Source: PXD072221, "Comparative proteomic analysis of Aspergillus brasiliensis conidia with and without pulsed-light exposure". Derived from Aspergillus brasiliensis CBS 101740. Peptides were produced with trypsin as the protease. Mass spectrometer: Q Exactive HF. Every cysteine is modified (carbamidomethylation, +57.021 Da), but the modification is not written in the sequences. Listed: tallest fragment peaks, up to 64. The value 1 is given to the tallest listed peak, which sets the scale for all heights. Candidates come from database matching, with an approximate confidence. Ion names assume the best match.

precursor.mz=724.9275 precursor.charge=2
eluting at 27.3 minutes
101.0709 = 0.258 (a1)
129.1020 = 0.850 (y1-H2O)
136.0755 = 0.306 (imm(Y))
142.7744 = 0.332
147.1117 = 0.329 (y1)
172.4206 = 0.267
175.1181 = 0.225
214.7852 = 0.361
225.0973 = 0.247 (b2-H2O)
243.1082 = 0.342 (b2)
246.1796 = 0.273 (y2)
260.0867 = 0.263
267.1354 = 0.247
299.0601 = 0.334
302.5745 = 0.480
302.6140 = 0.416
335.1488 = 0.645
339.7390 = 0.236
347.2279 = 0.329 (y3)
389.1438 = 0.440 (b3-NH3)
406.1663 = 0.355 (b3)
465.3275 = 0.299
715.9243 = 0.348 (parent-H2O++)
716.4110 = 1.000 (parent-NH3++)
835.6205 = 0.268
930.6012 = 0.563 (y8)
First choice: QNYIKLDKVTVK [firm]
Modified residues: none; Elemental formula: C66H113N17O19; Precursor mass error: +0.4 ppm; Backbone bonds with an ion: 6 of 11; Order not fixed by the main ion series: Q1-N2, K5-V9